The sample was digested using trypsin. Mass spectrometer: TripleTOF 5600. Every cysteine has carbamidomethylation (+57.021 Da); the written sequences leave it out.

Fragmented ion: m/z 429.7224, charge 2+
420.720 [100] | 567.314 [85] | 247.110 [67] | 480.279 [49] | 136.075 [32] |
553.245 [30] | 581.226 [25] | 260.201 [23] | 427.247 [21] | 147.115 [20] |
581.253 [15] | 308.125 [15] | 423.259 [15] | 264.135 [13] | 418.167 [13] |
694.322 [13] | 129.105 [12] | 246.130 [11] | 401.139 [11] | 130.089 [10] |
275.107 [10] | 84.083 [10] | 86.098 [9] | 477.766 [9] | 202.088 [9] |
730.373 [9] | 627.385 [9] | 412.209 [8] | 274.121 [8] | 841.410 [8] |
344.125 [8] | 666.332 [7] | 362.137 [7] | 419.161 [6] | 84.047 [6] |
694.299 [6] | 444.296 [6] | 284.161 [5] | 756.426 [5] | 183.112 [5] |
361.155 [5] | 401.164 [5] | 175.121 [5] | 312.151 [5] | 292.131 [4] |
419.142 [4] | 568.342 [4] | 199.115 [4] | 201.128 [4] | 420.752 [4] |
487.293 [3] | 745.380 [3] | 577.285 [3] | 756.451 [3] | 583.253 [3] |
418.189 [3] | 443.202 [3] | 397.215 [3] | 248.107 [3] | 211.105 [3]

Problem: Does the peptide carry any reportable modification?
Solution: Modifications to report: none.

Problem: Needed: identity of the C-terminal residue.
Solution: Lysine, symbol K.

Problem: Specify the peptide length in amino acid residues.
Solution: It contains 7 residues.

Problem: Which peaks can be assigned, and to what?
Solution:
147.115 → y1
260.201 → y2
423.259 → y3
480.279 → y4
567.314 → y5
284.161 → y5++
730.373 → y6
292.131 → b2
274.121 → b2-H2O
275.107 → b2-NH3
361.155 → b3-H2O
362.137 → b3-NH3
418.167 → b4-H2O
419.161 → b4-NH3
581.226 → b5-H2O
694.322 → b6-H2O
264.135 → a2
420.720 → p-H2O++
308.125 → int(YSG)
86.098 → immonium L/I
136.075 → immonium Y

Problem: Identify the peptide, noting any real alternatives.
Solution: QYSGYLK [0.99]

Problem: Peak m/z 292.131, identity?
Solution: Assignment for m/z 292.131: b2, i.e. the first 2 residues (QY), charge 1+.

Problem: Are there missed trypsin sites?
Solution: Missed cleavages: none.